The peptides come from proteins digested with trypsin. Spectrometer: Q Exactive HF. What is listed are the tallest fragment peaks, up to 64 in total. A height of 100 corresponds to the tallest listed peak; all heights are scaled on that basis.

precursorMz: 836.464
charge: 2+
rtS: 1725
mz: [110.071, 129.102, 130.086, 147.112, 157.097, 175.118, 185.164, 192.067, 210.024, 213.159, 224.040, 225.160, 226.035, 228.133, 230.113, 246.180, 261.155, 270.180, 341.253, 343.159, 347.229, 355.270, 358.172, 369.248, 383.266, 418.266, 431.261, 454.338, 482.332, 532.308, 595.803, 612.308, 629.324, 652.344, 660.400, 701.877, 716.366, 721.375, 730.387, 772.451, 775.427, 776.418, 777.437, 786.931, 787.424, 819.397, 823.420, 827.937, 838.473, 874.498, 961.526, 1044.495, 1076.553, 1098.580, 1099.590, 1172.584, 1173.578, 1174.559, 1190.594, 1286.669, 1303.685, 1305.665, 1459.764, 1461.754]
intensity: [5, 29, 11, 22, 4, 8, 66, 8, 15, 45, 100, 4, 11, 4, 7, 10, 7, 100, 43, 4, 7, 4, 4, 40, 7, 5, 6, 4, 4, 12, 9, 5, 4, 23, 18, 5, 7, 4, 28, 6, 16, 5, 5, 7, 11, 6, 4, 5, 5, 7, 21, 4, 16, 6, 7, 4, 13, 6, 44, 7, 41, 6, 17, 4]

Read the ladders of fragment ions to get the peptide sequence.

Precursor (2+) at m/z 836.464: neutral mass 1670.913 Da.

Starting from water plus a proton (19.018), the y series reads from the C-terminus:
y1 147.112: +128.094 = K
y2 246.180: +99.068 = V
y3 347.229: +101.049 = T
y4 418.266: +71.037 = A
y5 532.308: +114.042 = N
y6 660.400: +128.092 = K
y7 775.427: +115.027 = D
y8 874.498: +99.071 = V
y9 961.526: +87.028 = S
y10 1076.553: +115.027 = D
y11 1190.594: +114.041 = N
y12 1303.685: +113.091 = L/I
y14 1459.764: +156.079 = possibly G + V
Gap from the last y ion to MH+: 212.16 = possibly L/I + V

Start at 1.007 (a proton) and follow the b series from the N-terminus:
b2 213.159: +212.152 = possibly L/I + V
b3 270.180: +57.021 = G
b4 369.248: +99.068 = V
b5 482.332: +113.084 = L/I

These singly charged ions give only part of the sequence: [212.152 Da]GVLNDSVDKNATVK. L is written for L/I.

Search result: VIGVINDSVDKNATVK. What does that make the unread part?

The gap of 212.152 is VI, calculated 212.152.
Whole peptide: calculated 1670.920 Da, measured 1670.913.

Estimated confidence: 0.99
Marked peaks: 270.18 is b3+, 185.16 is a2+, 213.16 is b2+, 1190.59 is y11+, 341.25 is a4+, 1303.69 is y12+, 369.25 is b4+, 129.10 is y1-H2O+, 730.39 is y14++, 652.34 is y12++, 147.11 is y1+, 961.53 is y9+, 660.40 is y6+, 1459.76 is y14+, 775.43 is y7+, 1076.55 is y10+, 1173.58 is y11-NH3+, 532.31 is y5+, 130.09 is y1-NH3+, 246.18 is y2+, 595.80 is y11++, 383.27 is int(IGVI), 786.93 is y15++, 874.50 is y8+, 347.23 is y3+, 701.88 is y13++, 418.27 is y4+, 157.10 is int(GV), 454.34 is a5+, 228.13 is int(IN), 343.16 is int(IND), 358.17 is int(DKN), 482.33 is b5+, 1172.58 is y11-H2O+